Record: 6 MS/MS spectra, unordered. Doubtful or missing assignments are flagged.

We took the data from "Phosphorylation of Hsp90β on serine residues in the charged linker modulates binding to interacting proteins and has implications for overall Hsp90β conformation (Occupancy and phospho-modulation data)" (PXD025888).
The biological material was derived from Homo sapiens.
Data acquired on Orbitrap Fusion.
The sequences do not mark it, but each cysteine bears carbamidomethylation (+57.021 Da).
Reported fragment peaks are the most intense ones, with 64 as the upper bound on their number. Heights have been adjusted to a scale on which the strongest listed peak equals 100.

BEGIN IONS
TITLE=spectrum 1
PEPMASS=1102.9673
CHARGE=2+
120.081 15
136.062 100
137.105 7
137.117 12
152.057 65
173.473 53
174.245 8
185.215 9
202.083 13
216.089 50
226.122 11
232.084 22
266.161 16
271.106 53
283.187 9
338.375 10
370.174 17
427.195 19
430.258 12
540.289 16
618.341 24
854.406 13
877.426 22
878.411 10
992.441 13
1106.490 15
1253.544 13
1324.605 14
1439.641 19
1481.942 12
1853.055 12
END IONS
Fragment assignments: y2 283.187, y3 430.258, y5 618.341, y8 877.426, y9 992.441, y10 1106.490, y11 1253.544, y12 1324.605, y13 1439.641, b2 202.083, y1-H2O 137.117, y2-NH3 266.161, b3-H3PO4 271.106, b4-H3PO4 370.174, b5-H3PO4 427.195, b6-H3PO4 540.289, b9-H3PO4 854.406, imm F 120.081
Peptide call: SNS[Phospho]VGIQDAFNDGSDSTFQK[Label:13C(6)15N(2)]
ID confidence: highly likely, 90%
Other candidates: S[Phospho]NSVGIQDAFNDGSDSTFQK[Label:13C(6)15N(2)] (less likely, 5%)
PTMs: phosphorylation on S3 and a heavy SILAC label on K20
Calculated mass: 2203.9150 Da
Matched intensity: 46%
Bonds covered: 10 of 19
From protein: AT-rich interactive domain-containing protein 1A (ARID1A, O14497)
Position in protein: 1182-1201
Neutral mass: 2203.920 Da

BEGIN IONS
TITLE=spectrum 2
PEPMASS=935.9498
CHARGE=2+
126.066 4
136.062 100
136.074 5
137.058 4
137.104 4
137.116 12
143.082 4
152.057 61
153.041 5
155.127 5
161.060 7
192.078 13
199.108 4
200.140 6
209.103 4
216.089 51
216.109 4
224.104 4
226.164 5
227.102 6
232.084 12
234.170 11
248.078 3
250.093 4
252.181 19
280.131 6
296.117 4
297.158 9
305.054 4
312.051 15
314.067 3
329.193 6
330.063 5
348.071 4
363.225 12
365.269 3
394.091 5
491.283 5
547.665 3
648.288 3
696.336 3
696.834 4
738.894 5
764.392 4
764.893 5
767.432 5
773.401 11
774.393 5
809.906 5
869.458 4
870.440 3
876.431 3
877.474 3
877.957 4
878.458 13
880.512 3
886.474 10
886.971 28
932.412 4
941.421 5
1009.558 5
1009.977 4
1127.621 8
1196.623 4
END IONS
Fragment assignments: y1 155.127, y2 226.164, y3 363.225, y4 491.283, y6 767.432, y7 880.512, y8 1009.558, y12^2 738.894, y1-H2O 137.116, y13-H3PO4^2 773.401, b3-H3PO4 297.158, b13-H3PO4^2 774.393, b14-H3PO4^2 809.906, a2 200.140, p-H3PO4^2 886.971, imm Y 136.074
Peptide call: NLS[Phospho]DSEK[Label:13C(6)15N(2)]ELYIQHAK[Label:13C(6)15N(2)]
ID confidence: more likely than not, 80%
Other candidates: NLSDS[Phospho]EK[Label:13C(6)15N(2)]ELYIQHAK[Label:13C(6)15N(2)] (less likely, 15%)
From protein: Transcription factor A, mitochondrial (TFAM, Q00059)
Position in protein: 191-205
Neutral mass: 1869.885 Da

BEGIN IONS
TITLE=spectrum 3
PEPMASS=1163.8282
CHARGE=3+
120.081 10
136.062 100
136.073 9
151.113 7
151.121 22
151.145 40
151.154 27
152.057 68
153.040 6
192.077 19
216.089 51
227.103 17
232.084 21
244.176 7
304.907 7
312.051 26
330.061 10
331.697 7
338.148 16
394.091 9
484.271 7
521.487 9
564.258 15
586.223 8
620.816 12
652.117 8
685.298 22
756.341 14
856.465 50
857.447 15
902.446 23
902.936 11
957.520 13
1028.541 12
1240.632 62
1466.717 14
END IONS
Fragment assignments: nothing assigned
Peptide call: no confident match
Neutral mass: 3488.463 Da

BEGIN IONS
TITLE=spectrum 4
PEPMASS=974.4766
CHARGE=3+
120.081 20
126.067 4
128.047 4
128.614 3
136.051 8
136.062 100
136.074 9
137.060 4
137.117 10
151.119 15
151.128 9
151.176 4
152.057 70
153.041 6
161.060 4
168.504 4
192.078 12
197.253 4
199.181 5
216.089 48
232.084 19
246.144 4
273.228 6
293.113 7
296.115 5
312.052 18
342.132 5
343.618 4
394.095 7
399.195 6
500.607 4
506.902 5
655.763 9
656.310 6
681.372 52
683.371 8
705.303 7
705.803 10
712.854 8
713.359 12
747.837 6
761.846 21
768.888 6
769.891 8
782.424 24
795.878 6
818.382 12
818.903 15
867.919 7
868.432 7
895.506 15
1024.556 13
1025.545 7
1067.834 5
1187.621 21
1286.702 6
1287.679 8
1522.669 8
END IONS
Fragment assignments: nothing assigned
Peptide call: no peptide assigned
Neutral mass: 2920.408 Da

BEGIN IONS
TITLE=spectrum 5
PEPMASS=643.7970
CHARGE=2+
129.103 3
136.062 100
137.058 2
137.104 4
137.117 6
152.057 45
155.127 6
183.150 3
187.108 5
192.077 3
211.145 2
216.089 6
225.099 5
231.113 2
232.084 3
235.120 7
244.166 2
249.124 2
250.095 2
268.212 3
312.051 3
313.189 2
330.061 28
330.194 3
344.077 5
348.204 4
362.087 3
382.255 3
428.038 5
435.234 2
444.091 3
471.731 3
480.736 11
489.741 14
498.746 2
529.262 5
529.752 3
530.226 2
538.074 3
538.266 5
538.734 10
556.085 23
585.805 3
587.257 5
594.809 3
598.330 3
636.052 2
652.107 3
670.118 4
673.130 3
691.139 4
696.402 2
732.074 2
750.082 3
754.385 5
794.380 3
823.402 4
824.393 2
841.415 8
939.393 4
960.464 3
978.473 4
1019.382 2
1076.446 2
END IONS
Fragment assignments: y1 155.127, y2 268.212, y3 382.255, y5 598.330, y8 939.393, y9 1076.446, y9^2 538.734, y10^2 587.257, b2 211.145, b3 348.204, b4 435.234, b9 1019.382, y1-H2O 137.117, y7-H3PO4 754.385, y8-H3PO4 841.415, y9-H3PO4 978.473, y9-H3PO4^2 489.741, y10-H3PO4^2 538.266, b3-H2O 330.194, a2 183.150, p-H3PO4^2 594.809
Peptide call: LPHSS[Phospho]SSENIK[Label:13C(6)15N(2)]
ID confidence: about even, 50%
Other candidates: LPHSSS[Phospho]SENIK[Label:13C(6)15N(2)] (about even, 40%)
From protein: Protein phosphatase Slingshot homolog 2 (SSH2, Q76I76)
Position in protein: 1212-1222
Neutral mass: 1285.579 Da

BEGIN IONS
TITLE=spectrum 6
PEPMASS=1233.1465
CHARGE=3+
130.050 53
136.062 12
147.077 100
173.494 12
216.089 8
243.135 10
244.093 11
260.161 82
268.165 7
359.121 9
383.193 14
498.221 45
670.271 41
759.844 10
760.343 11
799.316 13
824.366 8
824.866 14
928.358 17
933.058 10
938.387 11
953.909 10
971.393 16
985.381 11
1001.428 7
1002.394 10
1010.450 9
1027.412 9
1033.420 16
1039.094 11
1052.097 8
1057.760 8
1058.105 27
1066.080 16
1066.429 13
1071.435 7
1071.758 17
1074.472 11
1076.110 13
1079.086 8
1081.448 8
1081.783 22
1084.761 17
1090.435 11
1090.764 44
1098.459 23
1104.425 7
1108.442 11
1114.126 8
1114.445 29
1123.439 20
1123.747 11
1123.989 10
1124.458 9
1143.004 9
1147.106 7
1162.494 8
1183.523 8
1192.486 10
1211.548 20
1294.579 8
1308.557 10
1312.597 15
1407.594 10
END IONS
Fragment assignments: y1 147.077, y2 260.161, b2 268.165, b3 383.193, b4 498.221, b6 670.271, b7 799.316, b8 928.358, b9 985.381, b10 1098.459, b11 1211.548, b12 1312.597, b17^2 1002.394, y1-NH3 130.050, y2-NH3 243.135, b10-NH3 1081.448, b12-H2O 1294.579, b14-H3PO4^2 759.844, b15-H3PO4^2 824.366, b19-H3PO4^2 1074.472, b19-H2O^2 1114.445, b20-H3PO4^2 1143.004, int(QD) 244.093, int(ADDG) 359.121, b14-H3PO4^2 isotope 760.343, b15-H3PO4^2 isotope 824.866
Peptide call: TR[Label:13C(6)15N(4)]DDGDEEGLLTHS[Phospho]EEELEHS[Phospho]QDTDADDGALQ
ID confidence: highly likely, 90%
Other candidates: TR[Label:13C(6)15N(4)]DDGDEEGLLTHS[Phospho]EEELEHSQDT[Phospho]DADDGALQ (less likely, 10%)
PTMs: a heavy SILAC label on R2, phosphorylation on S14 and phosphorylation on S21
Calculated mass: 3696.4137 Da
Matched intensity: 56%
Bonds covered: 13 of 31
From protein: RNA-binding protein Raly (RALY, Q9UKM9)
Position in protein: 275-306
Neutral mass: 3696.418 Da